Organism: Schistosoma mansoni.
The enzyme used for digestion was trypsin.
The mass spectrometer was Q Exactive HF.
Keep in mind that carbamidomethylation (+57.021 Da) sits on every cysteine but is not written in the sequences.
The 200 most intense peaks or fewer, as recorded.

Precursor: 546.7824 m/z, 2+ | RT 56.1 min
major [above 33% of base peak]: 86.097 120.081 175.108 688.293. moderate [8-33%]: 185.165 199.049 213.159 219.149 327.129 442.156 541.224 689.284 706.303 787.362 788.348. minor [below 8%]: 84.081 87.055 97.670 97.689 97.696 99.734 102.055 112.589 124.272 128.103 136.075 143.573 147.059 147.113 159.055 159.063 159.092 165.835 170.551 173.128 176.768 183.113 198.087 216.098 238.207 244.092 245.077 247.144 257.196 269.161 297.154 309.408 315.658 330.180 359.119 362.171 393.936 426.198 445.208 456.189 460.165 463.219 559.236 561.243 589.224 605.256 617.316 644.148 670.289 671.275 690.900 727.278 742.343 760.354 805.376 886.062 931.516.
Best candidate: FVDENTVIVG [confident]
Mods: none; Formula: C49H77N11O17; Precursor mass error: +0.3 ppm; Bonds covered: 6 of 9; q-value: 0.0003; Protein: Cytochrome b-c1 complex subunit Rieske, mitochondrial (G4VNI0); Observed mass: 1091.550 Da; Order taken from the database: F1-V2, E4-N5, V9-G10
Peak annotations: 86.097 imm(L/I), 87.055 imm(N), 102.055 imm(E), 120.081 imm(F), 175.108 y2, 185.165 internal VI-CO, 198.087 internal NT-H2O, 213.159 internal VI, 216.098 internal NT, 219.149 a2, 244.092 internal EN, 245.077 internal DE, 247.144 b2, 359.119 internal DEN, 362.171 b3, 460.165 internal DENT, 605.256 b5, 688.293 b6-H2O, 689.284 b6-NH3, 706.303 b6, 787.362 b7-H2O, 788.348 b7-NH3, 805.376 b7